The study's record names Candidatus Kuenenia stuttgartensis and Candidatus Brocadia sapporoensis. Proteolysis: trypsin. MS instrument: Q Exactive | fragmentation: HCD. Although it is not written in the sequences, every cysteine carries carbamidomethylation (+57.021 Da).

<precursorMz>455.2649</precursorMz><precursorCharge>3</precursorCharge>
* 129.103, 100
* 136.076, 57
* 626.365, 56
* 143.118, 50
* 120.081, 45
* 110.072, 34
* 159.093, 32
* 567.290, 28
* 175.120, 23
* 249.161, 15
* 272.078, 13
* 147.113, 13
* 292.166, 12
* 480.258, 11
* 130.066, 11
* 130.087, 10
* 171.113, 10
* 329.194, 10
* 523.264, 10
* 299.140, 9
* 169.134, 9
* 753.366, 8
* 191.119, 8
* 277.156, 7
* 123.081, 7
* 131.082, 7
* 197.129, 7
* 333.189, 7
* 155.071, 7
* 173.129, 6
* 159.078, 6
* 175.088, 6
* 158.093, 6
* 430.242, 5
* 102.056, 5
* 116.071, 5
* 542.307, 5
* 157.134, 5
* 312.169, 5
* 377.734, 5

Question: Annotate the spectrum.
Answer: y1 +R (175.120), y3 +PG (329.194), y4 +T (430.242), y6 +PV (626.365), y7^2 +K (377.734), b2 +GI (171.113), y1-NH3 (158.093), y3-NH3 (312.169), a2 (143.118), immonium Y (136.076)

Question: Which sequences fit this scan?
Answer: GIIYYKPVTPGR, 99%

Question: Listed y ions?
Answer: y1, y3, y4, y6 and y7.

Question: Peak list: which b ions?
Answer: b2.

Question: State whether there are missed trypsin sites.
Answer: Count: 0.

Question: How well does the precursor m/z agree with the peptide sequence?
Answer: The calculated m/z equals 455.2626; accordingly, the error equals +5.1 ppm.